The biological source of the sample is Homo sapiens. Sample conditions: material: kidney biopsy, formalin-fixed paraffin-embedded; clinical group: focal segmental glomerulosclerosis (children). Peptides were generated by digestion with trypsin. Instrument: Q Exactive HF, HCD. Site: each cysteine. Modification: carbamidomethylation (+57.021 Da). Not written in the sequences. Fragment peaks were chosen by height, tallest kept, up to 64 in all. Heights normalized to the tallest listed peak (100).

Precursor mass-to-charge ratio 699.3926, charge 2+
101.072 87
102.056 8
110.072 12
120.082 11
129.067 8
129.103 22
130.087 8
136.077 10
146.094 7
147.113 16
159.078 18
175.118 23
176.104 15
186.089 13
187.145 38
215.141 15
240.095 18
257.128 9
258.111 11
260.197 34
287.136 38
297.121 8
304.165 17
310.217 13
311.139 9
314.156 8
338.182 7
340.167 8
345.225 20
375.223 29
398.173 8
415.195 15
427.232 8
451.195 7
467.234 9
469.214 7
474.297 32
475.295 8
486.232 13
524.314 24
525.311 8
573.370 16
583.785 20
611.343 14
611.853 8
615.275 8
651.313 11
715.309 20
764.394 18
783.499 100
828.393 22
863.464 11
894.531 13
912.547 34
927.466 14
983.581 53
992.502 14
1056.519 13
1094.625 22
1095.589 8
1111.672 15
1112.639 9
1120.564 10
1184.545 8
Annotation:
147.113  y1
260.197  y2
375.223  y3
474.297  y4
573.370  y5
783.499  y7
912.547  y8
983.581  y9
159.078  b2
287.136  b3
415.195  b4
486.232  b5
615.275  b6
129.103  y1-H2O
130.087  y1-NH3
894.531  y8-H2O
1094.625  y10-NH3
611.343  y11-H2O++
398.173  b4-NH3
1120.564  b11-H2O
186.089  int GQ
257.128  int QQ
101.072  immonium Q
102.056  immonium E
Putative peptide: TGQQAEPLVVDLK (firm, 99%)
Molecular formula: C61H104N16O21 | Monoisotopic mass: 1396.7562 Da | Precursor mass error: +10.3 ppm | Bond coverage: 10 of 12 | Taxon: Homo sapiens